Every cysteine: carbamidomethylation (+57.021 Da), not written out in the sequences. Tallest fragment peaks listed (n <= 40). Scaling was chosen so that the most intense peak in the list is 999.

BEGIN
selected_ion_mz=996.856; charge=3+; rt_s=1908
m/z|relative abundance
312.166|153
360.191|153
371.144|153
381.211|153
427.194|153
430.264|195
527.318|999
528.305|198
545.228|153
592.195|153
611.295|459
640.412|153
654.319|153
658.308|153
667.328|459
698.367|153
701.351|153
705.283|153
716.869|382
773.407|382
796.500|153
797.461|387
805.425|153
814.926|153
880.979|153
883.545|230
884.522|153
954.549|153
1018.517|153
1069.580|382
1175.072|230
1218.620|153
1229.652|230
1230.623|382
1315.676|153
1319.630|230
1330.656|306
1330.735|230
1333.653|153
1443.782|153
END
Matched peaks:
430.264  y4
527.318  y5 +P
640.412  y6 +L
796.500  y8 +GV
954.549  y10 +AS
1069.580  y11 +D
1330.656  y13 +TC
1333.653  b12
667.328  b12++
716.869  b13++ +V
773.407  b14++ +L
1175.072  b22++
381.211  int. PPVS
Proposed peptide: IPCLADTHPTNIVLLTCDASGVLPPVSK, fairly confident
Modified residues: only the fixed ones
Monoisotopic mass: 2987.5460 Da
Explained intensity: 44%
Bond coverage: 10 of 27
Neutral mass: 2987.546 Da

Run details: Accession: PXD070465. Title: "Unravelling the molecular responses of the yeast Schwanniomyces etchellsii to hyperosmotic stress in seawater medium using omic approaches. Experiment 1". Experimental condition: organism: Schwanniomyces etchellsii; strain: CECT 11406; material: yeast cells. Cleavage enzyme: trypsin. The instrument in this experiment was TripleTOF 6600+.